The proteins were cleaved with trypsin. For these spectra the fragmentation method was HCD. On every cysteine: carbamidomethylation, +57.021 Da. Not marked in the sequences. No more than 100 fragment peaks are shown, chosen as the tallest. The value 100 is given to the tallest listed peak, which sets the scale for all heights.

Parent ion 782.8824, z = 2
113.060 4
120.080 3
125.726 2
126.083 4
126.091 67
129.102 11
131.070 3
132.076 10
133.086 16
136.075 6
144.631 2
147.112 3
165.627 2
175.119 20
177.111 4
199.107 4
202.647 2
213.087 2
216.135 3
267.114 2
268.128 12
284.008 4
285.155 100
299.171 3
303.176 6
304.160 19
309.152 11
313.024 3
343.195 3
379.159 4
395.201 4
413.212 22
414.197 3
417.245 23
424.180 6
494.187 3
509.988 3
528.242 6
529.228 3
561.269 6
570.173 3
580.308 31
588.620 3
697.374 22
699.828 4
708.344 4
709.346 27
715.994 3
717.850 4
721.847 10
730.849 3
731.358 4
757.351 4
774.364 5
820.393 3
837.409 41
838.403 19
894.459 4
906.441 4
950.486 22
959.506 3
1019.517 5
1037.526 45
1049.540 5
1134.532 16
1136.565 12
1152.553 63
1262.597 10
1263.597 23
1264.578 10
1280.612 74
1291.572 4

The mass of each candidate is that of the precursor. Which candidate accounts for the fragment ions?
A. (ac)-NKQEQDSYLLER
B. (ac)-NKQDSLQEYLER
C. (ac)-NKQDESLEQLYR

It is B, (ac)-NKQDSLQEYLER. b and y ions with a match: 7 for A, 13 for B and 7 for C.

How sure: highly likely, 95%
Fragment assignments:
b2	285.155
y10	1280.612
y9	1152.553
y8	1037.526
y6	837.409
y4	580.308
y5	709.346
y3	417.245
b3	413.212
y7	950.486
y1	175.119
b7-H2O	838.403
y2	304.160
y9-H2O	1134.532
b2-NH3	268.128
y10-H2O	1262.597
b4	528.242
imm(Y)	136.075
y8-H2O	1019.517
p-NH3++	774.364
b3-H2O	395.201